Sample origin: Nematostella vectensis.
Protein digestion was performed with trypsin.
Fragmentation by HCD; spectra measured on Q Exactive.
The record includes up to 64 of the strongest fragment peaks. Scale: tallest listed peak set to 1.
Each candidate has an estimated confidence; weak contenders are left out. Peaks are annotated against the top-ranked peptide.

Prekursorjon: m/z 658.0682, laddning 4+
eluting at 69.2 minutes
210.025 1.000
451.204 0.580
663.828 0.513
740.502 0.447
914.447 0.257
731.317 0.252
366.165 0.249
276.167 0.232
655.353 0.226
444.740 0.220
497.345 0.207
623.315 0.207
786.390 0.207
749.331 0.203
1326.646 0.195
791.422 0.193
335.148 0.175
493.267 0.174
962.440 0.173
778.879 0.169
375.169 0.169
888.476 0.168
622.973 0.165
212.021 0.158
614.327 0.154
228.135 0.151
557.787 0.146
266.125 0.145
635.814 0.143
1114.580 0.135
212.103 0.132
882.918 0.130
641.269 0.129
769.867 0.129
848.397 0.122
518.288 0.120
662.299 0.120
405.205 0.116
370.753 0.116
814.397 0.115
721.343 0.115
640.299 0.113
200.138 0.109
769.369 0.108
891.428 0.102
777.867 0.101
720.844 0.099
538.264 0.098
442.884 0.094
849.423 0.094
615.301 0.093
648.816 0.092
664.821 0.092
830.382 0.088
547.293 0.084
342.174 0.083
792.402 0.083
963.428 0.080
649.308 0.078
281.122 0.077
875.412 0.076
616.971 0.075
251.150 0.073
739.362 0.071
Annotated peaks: 200.138 internal-NL-CO | 212.103 internal-PN | 228.135 internal-NL | 251.150 internal-HL | 266.125 b2+ | 276.167 y2+ | 342.174 internal-NLN | 366.165 b7-H2O++ | 375.169 b7++ | 405.205 y3+ | 442.884 y11+++ | 451.204 b4+ | 518.288 y4+ | 538.264 b10++ | 557.787 y9++ | 615.301 y10++ | 655.353 y5+ | 662.299 b6+ | 663.828 y11++ | 720.844 y12++ | 721.343 y12++ iso1 | 731.317 b7-H2O+ | 749.331 b7+ | 769.369 y6-NH3+ | 777.867 y13++ | 786.390 y6+ | 830.382 b8-H2O+ | 848.397 b8+ | 882.918 y15-NH3++ | 891.428 y15++ | 914.447 y7+ | 962.440 b9+ | 1114.580 y9+ | 1326.646 y11+
Top hit: HQGQPNSVNLNNPDSIQMHLETR [confident]
Formula: C108H173N37O38S
Calculated mass: 2628.2463 Da
Share of listed intensity explained: 53%
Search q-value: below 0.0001
Organism: Nematostella vectensis
Observed mass: 2628.244 Da